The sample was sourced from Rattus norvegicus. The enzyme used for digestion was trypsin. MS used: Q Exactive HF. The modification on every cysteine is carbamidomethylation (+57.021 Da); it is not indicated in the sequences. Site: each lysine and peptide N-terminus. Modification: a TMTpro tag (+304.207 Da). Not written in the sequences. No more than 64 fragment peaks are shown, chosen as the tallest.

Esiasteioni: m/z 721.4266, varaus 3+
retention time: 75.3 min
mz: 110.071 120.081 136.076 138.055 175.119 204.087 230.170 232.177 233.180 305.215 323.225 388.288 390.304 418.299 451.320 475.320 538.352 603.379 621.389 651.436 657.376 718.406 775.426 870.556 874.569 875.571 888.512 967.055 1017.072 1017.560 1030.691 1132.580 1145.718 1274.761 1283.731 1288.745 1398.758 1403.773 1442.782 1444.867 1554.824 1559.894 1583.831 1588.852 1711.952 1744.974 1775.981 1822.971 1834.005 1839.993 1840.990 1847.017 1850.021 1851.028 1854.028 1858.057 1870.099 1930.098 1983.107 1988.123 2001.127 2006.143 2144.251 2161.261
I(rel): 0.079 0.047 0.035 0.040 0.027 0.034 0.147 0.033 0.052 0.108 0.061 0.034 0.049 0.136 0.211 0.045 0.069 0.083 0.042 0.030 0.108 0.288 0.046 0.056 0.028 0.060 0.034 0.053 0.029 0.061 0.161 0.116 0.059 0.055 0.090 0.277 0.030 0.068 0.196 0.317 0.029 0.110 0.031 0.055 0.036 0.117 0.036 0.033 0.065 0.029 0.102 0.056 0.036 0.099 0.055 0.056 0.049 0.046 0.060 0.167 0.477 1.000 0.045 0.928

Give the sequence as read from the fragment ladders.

Precursor at m/z 721.4266 and 3+, hence neutral mass 2161.258 Da.

Reading from the C-terminal end, the y series starts at water plus a proton (19.018):
y1 451.320: +432.302 = K(+304.21)
y3 1030.691: +579.371 = possibly F + K(+304.21) (order not shown)
y4 1145.718: +115.027 = D
y5 1274.761: +129.043 = E
y7 1444.867: +170.106 = possibly A + V, or G + L/I (order not shown)
y8 1559.894: +115.027 = tentatively D
y10 1744.974: +185.080 = possibly A + N, or G + Q (order not shown)
Final y -> MH+: 417.29 = L/I with the terminal +304.21

Here is the b series, read from the N-terminus and starting from a proton (1.007):
b1 418.299: +417.292 = L/I with the terminal +304.21
b2 475.320: +57.021 = G
b3 603.379: +128.059 = Q
b4 718.406: +115.027 = tentatively D
b5 775.426: +57.020 = G
b6 888.512: +113.086 = L/I
b7 1017.560: +129.048 = E
b8 1132.580: +115.020 = D
b10 1711.952: +579.372 = possibly F + K(+304.21) (order not shown)
(MH+ - H2O) less the final b ion: 432.30 = K(+304.21)

What the steps support is LGQ[115.027 Da]GLED[579.372 Da]K; they leave the rest open. Each L may be isoleucine.

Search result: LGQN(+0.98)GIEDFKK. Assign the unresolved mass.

- N(+0.98): calculated 115.027, observed 115.027
- FK(+304.21): calculated 579.371, observed 579.372
The whole peptide comes to 2161.256 Da, against 2161.258 measured.

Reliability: 99%
Annotated peaks: 1444.867: y7; 718.406: b4; 451.320: y1; 1030.691: y3; 418.299: b1; 1744.974: y10; 1132.580: b8; 1559.894: y8; 305.215: intact tag; 603.379: b3; 1017.560: b7; 1145.718: y4; 1274.761: y5; 390.304: a1; 120.081: Imm-F; 775.426: b5; 475.320: b2; 1711.952: b10; 888.512: b6